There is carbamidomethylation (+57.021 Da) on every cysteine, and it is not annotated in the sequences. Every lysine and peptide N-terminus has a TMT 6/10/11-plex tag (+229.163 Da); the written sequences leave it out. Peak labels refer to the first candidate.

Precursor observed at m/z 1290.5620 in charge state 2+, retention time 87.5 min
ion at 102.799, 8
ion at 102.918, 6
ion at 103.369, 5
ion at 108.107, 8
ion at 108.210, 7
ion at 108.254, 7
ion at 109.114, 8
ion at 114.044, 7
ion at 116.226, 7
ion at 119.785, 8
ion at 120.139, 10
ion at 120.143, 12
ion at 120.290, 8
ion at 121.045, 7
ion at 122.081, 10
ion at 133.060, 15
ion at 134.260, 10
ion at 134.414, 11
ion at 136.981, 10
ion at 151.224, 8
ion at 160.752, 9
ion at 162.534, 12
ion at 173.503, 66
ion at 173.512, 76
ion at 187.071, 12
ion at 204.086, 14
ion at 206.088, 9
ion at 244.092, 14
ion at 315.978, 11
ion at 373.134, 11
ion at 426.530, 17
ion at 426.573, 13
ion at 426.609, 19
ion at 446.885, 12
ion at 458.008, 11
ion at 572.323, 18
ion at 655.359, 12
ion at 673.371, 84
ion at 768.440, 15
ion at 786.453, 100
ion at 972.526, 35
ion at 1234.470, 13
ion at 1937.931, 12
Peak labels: {"y1 +N": 133.060, "b3 +DNL": 572.323, "b4 +T": 673.371, "b5 +L": 786.453, "b6 +W": 972.526, "y2-H2O": 244.092, "b4-H2O": 655.359, "b5-H2O": 768.440, "internal EGDA": 373.134}
Ranking:
- DNLTLWTSENQGDEGDAGEGEN, toss-up, 60%
- none of these, toss-up, 40%
Neutral mass: 2579.109 Da

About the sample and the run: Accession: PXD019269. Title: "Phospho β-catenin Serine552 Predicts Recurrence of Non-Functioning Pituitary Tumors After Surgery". The sample comes from Homo sapiens. Sample details: material: pituitary tumour tissue; clinical group: non-functioning pituitary tumour; extract: TiO2 phosphopeptide enrichment; tmt channels: non-invasive/non-recurrent (126), invasive (127, 129), recurrent (130); fraction: bRPLC fraction 12. The peptides result from digestion with trypsin. Fragment spectra were generated by HCD and measured on LTQ Orbitrap.